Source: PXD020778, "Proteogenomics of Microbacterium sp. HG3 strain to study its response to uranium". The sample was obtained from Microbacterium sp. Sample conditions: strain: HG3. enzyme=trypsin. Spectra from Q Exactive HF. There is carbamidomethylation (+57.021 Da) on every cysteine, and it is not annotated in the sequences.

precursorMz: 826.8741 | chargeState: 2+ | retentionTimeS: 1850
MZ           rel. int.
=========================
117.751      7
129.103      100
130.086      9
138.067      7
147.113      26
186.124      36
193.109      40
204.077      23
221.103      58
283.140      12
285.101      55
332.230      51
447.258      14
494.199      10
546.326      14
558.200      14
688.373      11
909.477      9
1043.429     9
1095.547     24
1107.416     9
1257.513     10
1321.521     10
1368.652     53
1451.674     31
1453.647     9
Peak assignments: {"y1 +K": 147.113, "y3 +GK": 332.230, "y4 +D": 447.258, "y5 +V": 546.326, "y8 +TFD": 909.477, "y9 +W": 1095.547, "y12 +GTD": 1368.652, "b2 +HM[+15.9949]": 285.101, "b5 +GTD": 558.200, "b9": 1107.416, "b11 +VD": 1321.521, "y1-H2O": 129.103, "y1-NH3": 130.086, "b2-CH4SO": 221.103, "b5-CH4SO": 494.199, "b9-CH4SO": 1043.429, "internal GK": 186.124}
Sequence: HM[+15.9949]GTDWTFDVDGKK (near certain, 99%)
Modified residues: oxidation on M2
Precursor mass error: +2.2 ppm
Share of listed intensity explained: 77%
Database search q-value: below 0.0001
Protein match: Chaperone protein DnaK (dnaK_2, A0A4Y4B644)
Neutral mass: 1651.734 Da